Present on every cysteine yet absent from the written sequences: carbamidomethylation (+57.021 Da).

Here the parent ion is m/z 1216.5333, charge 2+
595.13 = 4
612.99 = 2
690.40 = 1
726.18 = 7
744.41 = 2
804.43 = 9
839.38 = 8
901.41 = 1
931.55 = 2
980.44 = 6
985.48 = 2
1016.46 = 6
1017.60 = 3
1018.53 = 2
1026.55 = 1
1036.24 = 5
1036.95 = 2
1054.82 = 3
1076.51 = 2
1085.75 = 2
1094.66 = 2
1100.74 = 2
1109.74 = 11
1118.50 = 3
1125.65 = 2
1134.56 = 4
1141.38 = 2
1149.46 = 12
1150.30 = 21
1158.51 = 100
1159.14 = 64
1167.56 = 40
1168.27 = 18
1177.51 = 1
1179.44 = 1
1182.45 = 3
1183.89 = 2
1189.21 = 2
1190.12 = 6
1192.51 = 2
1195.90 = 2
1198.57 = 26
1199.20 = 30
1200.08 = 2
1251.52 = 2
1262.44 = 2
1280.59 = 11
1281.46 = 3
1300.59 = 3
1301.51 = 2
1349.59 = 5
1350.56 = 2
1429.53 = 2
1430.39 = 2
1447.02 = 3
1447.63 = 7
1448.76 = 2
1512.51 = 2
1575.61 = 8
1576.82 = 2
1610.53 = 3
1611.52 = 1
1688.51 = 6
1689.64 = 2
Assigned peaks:
* 690.40 = y6
* 804.43 = y7 +N
* 1016.46 = y9 +PD
* 1280.59 = y11 +PS[+79.9663]
* 1447.63 = y12 +S[+79.9663]
* 1575.61 = y13 +K
* 980.44 = y17++
* 744.41 = b7
* 1182.45 = y11-H3PO4
* 1349.59 = y12-H3PO4
* 1429.53 = y12-H2O
* 839.38 = b8-H2O
* 1134.56 = b10-H2O
* 1094.66 = b20-H3PO4++
* 1167.56 = prec-H3PO4++
* 1017.60 = y9 iso1
* 1281.46 = y11 iso1
* 1350.56 = y12-H3PO4 iso1
* 1430.39 = y12-H2O iso1
* 1448.76 = y12 iso1
Candidate: ETLESALLKS[+79.9663]PS[+79.9663]PDNNNVSEK - near certain, 99%
Mods: phosphorylation on S10 and phosphorylation on S12
Formula: C95H160N26O44P2
Calculated monoisotopic mass: 2431.0557 Da
Error: -1.5 ppm
Explained intensity: 25%
Order not shown by the fragments: E1-E4, S5-L7, P11-S12, P13-D14, N16-K21

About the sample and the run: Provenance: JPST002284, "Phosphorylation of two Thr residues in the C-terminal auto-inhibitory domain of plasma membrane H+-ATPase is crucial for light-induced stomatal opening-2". Sample: Arabidopsis thaliana. Digestion enzyme: trypsin. Mass spectrometer used: LTQ Orbitrap. Fragment tolerance: 0.5 m/z.